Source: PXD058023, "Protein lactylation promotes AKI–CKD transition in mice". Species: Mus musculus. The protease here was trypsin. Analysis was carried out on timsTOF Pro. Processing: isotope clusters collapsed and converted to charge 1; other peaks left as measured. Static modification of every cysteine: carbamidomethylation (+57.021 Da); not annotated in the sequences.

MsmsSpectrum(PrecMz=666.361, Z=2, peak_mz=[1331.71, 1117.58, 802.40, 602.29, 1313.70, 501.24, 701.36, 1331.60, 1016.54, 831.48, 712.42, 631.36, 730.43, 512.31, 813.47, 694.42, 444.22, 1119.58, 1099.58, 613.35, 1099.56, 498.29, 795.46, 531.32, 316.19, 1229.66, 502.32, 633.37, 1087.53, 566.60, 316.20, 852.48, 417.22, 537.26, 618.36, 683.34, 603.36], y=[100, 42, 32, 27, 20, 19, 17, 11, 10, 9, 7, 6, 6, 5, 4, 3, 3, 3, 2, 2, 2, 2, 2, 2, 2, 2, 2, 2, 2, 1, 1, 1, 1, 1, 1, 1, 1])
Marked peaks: 444.22 (y4) | 501.24 (y5) | 602.29 (y6) | 701.36 (y7) | 802.40 (y8) | 1016.54 (y9) | 1117.58 (y10) | 316.19 (b3) | 631.36 (b5) | 730.43 (b6) | 831.48 (b7) | 683.34 (y7-H2O) | 1099.58 (y10-H2O) | 512.31 (b4-H2O) | 613.35 (b5-H2O) | 712.42 (b6-H2O) | 813.47 (b7-H2O) | 1331.71 (p)
Match: TITK[hydroxyisobutyryl]TVTGPDGR (fairly high, 90%)
PTMs: hydroxyisobutyrylation on K4 | Matched intensity: 83% | Bond coverage: 7 of 11 | Precursor neutral mass: 1330.707 Da | Order taken from the database: T1-I2, P9-R12